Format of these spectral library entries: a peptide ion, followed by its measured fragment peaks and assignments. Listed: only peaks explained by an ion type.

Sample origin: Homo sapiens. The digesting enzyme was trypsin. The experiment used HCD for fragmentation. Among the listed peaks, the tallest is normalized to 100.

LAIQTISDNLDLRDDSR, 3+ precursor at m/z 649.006
- pic 101.07 intensité 21 <Q immonium>
- pic 157.13 intensité 33 <a2>
- pic 175.12 intensité 12 <y1>
- pic 185.13 intensité 50 <b2>
- pic 187.14 intensité 57 <internal TI-CO>
- pic 215.14 intensité 20 <internal TI>
- pic 242.15 intensité 18 <internal IQ>
- pic 262.15 intensité 100 <y2>
- pic 381.20 intensité 23 <y6(2+)>
- pic 552.27 intensité 26 <y9(2+)>
- pic 653.31 intensité 41 <y11(2+)>
- pic 709.85 intensité 38 <y12(2+)>
- pic 760.37 intensité 91 <y13(2+)>
- pic 815.39 intensité 11 <y14-H2O(2+)>
- pic 815.89 intensité 37 <y14-NH3(2+)>
- pic 824.40 intensité 57 <y14(2+)>
- pic 880.94 intensité 20 <y15(2+)>
- pic 881.44 intensité 26 <y15(2+) 13C>
- pic 916.46 intensité 15 <y16(2+)>
Confidence in the match: 99%

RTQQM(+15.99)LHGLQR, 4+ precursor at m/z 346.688
- pic 110.07 intensité 71 <H immonium>
- pic 112.09 intensité 30 <R-NH3 immonium>
- pic 175.12 intensité 30 <y1>
- pic 230.16 intensité 9 <a2>
- pic 240.15 intensité 52 <b2-H2O>
- pic 251.15 intensité 13 <internal LH>
- pic 258.16 intensité 49 <b2>
- pic 286.15 intensité 20 <y2-NH3>
- pic 303.18 intensité 44 <y2>
- pic 358.22 intensité 8 <a3>
- pic 386.21 intensité 32 <b3>
- pic 416.26 intensité 11 <y3>
- pic 473.28 intensité 100 <y4>
- pic 610.34 intensité 30 <y5>
- pic 723.43 intensité 8 <y6>
Confidence in the match: 99%

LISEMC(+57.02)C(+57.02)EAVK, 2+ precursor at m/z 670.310
- pic 129.10 intensité 4 <y1-H2O>
- pic 130.09 intensité 5 <y1-NH3>
- pic 147.11 intensité 6 <y1>
- pic 189.09 intensité 5 <internal SE-CO>
- pic 199.18 intensité 100 <a2>
- pic 201.12 intensité 3 <internal IS>
- pic 217.08 intensité 6 <internal SE>
- pic 227.18 intensité 26 <b2>
- pic 246.18 intensité 2 <y2>
- pic 314.21 intensité 3 <b3>
- pic 521.15 intensité 4 <internal C(+57.02)C(+57.02)EA>
- pic 606.29 intensité 4 <y5>
- pic 766.33 intensité 16 <y6>
- pic 897.37 intensité 15 <y7>
- pic 1026.40 intensité 6 <y8>
- pic 1113.44 intensité 68 <y9>
- pic 1226.51 intensité 4 <y10>
Confidence in the match: 99%